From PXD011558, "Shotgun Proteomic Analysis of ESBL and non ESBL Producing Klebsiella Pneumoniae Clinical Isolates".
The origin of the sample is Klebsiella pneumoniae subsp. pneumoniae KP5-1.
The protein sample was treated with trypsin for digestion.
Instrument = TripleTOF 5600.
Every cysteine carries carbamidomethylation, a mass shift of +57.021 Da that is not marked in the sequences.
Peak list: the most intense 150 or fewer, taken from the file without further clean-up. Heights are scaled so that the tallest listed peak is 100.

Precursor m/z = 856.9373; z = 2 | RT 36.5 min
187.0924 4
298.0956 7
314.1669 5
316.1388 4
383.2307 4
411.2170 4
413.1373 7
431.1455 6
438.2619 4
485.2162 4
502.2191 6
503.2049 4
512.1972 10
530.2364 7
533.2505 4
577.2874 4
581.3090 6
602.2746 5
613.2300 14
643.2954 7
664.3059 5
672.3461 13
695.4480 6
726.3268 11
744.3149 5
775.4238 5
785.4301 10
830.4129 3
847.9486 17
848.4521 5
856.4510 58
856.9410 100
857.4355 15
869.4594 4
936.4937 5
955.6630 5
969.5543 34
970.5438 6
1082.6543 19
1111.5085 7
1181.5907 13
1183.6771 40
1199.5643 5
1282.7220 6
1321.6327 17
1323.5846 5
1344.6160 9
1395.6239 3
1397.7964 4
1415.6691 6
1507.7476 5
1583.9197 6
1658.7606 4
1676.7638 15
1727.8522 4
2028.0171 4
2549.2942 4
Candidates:
* EGEDVTIIALSAMVHK - high
Modified residues: none; Formula: C74H125N19O25S; Theoretical neutral mass: 1711.8815 Da; Precursor mass error: -12.5 ppm; Cleavages seen: 9 of 15; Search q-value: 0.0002; Neutral mass: 1711.860 Da; Order taken from the database: E1-E3, I8-A9, S11-A12, V14-K16
Matched peaks: 856.9410 (p(2+)); 1183.6771 (y11); 969.5543 (y9); 1082.6543 (y10); 847.9486 (p-18(2+)); 857.4355 (p(2+)+i); 613.2300 (b6-18); 1181.5907 (b12-18); 672.3461 (y6); 726.3268 (b7-18); 785.4301 (y7); 512.1972 (b5-18); 298.0956 (b3-18); 413.1373 (b4-18); 431.1455 (b4); 970.5438 (y9+i); 1282.7220 (y12); 848.4521 (p-18(2+)+i); 744.3149 (b7); 1199.5643 (b12); 1397.7964 (y13); 383.2307 (y3)